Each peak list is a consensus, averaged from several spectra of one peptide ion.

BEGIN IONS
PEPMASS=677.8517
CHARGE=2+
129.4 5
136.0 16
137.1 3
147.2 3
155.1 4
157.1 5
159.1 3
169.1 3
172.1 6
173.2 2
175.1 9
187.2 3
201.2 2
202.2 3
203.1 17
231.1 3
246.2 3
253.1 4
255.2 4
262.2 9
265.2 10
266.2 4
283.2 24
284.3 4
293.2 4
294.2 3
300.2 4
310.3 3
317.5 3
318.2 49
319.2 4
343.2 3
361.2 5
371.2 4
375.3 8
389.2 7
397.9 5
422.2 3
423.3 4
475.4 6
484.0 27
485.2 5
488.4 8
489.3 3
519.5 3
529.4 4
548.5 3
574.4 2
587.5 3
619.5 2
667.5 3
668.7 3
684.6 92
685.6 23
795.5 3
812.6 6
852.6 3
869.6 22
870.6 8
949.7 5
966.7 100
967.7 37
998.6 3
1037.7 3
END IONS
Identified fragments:
y2 +SR	262.2
y3 +L	375.3
y4 +L	488.4
y5 +V	587.5
y6 +P	684.6
y7 +Q	812.6
y8 +G	869.6
y9 +P	966.7
y9++	484.0
y10 +A	1037.7
b2 +SD	203.1
b3 +D	318.2
b4 +A	389.2
y6-NH3	667.5
y7-NH3	795.5
y8-NH3	852.6
y9-NH3	949.7
b3-H2O	300.2
b4-H2O	371.2
a4	361.2
a2 or y1	175.1
y4 M+1	489.3
y6 M+1	685.6
y8 M+1	870.6
y9 M+1	967.7
Interpretation: SDDAPGQPVLLSR
Match confidence: 0.99
Chemical formula: C57H95N17O21
Backbone bonds with an ion: 10 of 12
Residues the ladder does not order: S1-D2, S12-R13

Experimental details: The sample derives from Zea mays. Fragmentation was done with HCD. Expect fragment mass errors of up to 0.5 m/z.